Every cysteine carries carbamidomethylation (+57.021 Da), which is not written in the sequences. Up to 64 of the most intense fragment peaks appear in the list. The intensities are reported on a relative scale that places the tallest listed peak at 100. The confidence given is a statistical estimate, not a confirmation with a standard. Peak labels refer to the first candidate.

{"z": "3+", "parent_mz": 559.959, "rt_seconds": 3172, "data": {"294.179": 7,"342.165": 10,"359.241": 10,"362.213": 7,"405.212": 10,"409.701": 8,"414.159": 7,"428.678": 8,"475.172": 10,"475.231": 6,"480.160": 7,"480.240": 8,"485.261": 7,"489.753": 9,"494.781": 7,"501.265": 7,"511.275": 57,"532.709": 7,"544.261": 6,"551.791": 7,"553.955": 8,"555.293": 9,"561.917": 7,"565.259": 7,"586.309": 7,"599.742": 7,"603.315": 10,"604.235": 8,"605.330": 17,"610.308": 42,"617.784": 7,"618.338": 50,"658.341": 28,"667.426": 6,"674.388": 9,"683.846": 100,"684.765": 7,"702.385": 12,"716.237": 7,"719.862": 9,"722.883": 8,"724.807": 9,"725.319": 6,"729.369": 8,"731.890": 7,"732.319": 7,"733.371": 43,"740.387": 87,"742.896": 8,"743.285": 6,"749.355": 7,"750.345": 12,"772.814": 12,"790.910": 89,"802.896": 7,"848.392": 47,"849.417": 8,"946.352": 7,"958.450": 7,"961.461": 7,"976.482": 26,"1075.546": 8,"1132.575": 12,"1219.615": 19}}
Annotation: 359.24 y3 +IAR, 618.34 y5 +MQ, 733.37 y6 +D, 848.39 y7 +D, 976.48 y8 +K, 1075.55 y9 +V, 1132.58 y10 +G, 1219.62 y11 +S, 610.31 y11++, 683.85 y12++ +F, 740.39 y13++ +I, 790.91 y14++ +T, 603.32 b6, 702.39 b7 +V, 480.24 y8-NH3++, 294.18 b3-H2O, 674.39 a7, 553.96 precursor-H2O+++, 405.21 int. IFSG
Plausible peptides:
1) PTIFSGVKDDMQIAR (very high, 99%)
Formula: C73H120N20O23S
Monoisotopic mass: 1676.8556 Da
Bond coverage: 11 of 14
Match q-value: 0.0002
Neutral mass: 1676.855 Da

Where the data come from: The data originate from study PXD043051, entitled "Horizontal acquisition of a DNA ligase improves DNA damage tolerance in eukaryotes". The biological material was derived from Adineta vaga. Conditions of this sample: material: whole animal soluble protein extract. Proteins were digested with trypsin. Which instrument? timsTOF Pro.